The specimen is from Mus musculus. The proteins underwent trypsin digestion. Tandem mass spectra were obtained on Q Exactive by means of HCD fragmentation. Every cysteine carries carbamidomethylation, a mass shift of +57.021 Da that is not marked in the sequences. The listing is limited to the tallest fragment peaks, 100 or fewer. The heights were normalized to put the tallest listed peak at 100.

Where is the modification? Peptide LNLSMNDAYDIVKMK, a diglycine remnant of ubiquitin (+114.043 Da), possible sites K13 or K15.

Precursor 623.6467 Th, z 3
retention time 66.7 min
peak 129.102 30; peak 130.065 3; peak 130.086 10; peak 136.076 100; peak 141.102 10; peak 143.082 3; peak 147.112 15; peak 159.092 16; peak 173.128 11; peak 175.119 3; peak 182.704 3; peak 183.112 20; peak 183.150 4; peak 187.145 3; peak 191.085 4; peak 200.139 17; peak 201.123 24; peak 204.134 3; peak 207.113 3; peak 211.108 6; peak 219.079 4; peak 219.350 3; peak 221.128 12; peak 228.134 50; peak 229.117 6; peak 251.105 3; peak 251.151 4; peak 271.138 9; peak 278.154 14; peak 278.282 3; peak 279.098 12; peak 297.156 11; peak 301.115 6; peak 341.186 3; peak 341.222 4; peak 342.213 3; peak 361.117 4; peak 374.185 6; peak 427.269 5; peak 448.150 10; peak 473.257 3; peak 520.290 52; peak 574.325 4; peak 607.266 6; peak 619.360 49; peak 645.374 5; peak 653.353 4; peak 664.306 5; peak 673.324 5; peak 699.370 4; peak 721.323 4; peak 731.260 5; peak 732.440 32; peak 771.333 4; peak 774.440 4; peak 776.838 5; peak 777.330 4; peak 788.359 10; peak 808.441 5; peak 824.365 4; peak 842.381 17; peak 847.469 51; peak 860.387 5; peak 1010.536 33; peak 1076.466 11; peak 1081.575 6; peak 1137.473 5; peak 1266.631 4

The modification is placed on K13, which gives LNLSMNDAYDIVK(+114.04)MK. The modification must be on K13, not on K15, to fit y1 at 147.112 and y2 at 278.154.

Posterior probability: 99%
Annotated peaks: y1 at 147.112 | y2 at 278.154 | y3 at 520.290 | y4 at 619.360 | y5 at 732.440 | y6 at 847.469 | y7 at 1010.536 | y8 at 1081.575 | b2 at 228.134 | b3 at 341.222 | b6 at 673.324 | b7 at 788.359 | b10 at 1137.473 | y1-H2O at 129.102 | y1-NH3 at 130.086 | b2-NH3 at 211.108 | b7-NH3 at 771.333 | b8-NH3 at 842.381 | a2 at 200.139 | internal LS-CO at 173.128 | internal LS-H2O at 183.112 | internal SM-CO at 191.085 | internal LS at 201.123 | internal SM at 219.079 | internal DI at 229.117 | internal YD at 279.098 | internal NDA at 301.115 | internal VK(+114.04) at 342.213 | internal MND at 361.117 | internal K(+114.04)M at 374.185 | internal SMND at 448.150 | internal VK(+114.04)M at 473.257 | imm Y at 136.076